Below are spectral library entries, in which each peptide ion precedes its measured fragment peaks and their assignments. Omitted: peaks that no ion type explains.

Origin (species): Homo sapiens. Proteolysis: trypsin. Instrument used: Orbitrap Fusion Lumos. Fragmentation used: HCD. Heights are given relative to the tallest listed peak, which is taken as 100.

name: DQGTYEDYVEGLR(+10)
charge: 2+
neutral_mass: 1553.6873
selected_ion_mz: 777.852
mz: [1311.612, 1153.543, 990.480, 861.437, 244.093, 746.410, 1254.590, 355.234, 484.278, 301.115, 583.347, 1293.599, 227.067, 384.153, 136.076, 185.128, 972.467, 226.083, 402.164, 385.138, 284.089, 547.217, 237.124, 216.098, 293.114, 265.119]
intensity: [100, 87, 72, 52, 38, 37, 28, 21, 18, 15, 15, 15, 14, 12, 12, 9, 9, 8, 8, 5, 5, 4, 4, 4, 4, 3]
assignment: ["y11", "y9", "y8", "y7", "b2", "y6", "y10", "y3", "y4", "b3", "y5", "y11-H2O", "b2-NH3", "b4-H2O", "immonium Y", "y1", "y8-H2O", "b2-H2O", "b4", "b4-NH3", "b3-NH3", "b5-H2O", "internal TY-CO", "a2", "internal YE", "internal TY"]
Probability: 0.99

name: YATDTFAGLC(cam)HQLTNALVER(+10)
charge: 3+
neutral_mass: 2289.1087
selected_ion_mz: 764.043
mz: [136.075, 1028.511, 920.475, 207.113, 796.418, 235.108, 120.081, 925.530, 869.953, 201.123, 812.448, 1053.589, 977.989, 185.127, 760.902, 1020.012, 1350.691, 215.139, 229.119]
intensity: [100, 45, 44, 43, 33, 33, 31, 26, 23, 20, 20, 20, 19, 19, 19, 17, 15, 14, 14]
assignment: ["immonium Y", "y18++", "y16++", "a2", "y14++", "b2", "immonium F", "y8", "y15++", "internal VE-CO", "y7", "y9", "y17++", "y1", "y13++", "y18-NH3++", "y11", "internal LT", "internal VE"]
Probability: 0.99